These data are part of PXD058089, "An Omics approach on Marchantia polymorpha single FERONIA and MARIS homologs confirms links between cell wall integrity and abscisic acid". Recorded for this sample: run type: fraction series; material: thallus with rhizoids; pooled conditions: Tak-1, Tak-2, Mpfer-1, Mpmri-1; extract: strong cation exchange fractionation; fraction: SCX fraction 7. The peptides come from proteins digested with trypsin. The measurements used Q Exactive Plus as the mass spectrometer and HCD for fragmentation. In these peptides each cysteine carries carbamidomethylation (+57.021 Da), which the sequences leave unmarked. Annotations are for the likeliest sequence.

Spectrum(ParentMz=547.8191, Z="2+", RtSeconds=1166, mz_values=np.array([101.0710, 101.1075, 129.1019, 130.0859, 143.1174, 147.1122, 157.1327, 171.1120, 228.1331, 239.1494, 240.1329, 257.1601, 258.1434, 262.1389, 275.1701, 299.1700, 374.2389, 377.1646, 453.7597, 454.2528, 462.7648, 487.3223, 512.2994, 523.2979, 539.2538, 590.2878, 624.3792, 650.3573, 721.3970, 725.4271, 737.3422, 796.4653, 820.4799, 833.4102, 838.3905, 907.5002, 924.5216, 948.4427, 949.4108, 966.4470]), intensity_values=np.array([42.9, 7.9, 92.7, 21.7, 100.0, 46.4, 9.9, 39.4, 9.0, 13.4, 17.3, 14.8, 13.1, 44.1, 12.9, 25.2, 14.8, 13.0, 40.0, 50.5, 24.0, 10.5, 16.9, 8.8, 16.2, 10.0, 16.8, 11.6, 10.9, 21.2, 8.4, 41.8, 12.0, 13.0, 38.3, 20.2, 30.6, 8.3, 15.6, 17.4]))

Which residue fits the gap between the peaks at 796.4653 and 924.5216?
It works out to 128.0563, which fits glutamine (Q) (residue mass 128.0586).

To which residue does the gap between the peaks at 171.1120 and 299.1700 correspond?
Observed 128.0580, residue mass 128.0586, matched to glutamine (Q).

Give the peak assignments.
imm(Q) (101.07) | imm(K) (101.11) | y1-H2O (129.10) | y1-NH3 (130.09) | a2 (143.12) | y1 (147.11) | b2 (171.11) | internal-VQ (228.13) | y2-NH3 (258.14) | y2 (275.17) | b3 (299.17) | y3 (374.24) | y8-H2O²⁺ (453.76) | y8-NH3²⁺ (454.25) | y8²⁺ (462.76) | y4 (487.32) | y9²⁺ (512.30) | y5 (624.38) | b7 (721.40) | y6 (725.43) | y7 (796.47) | y8-NH3 (907.50) | y8 (924.52)

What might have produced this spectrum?
1. AVQATHIVQK: almost certain, 99%
Probable second peptide in the scan: KQTFNVDDK [z=2] - b2 (257.16) | y2 (262.14) | y3 (377.16) | y6 (737.34) | b7 (833.41) | y7 (838.39) | b8 (948.44) | y8 (966.45)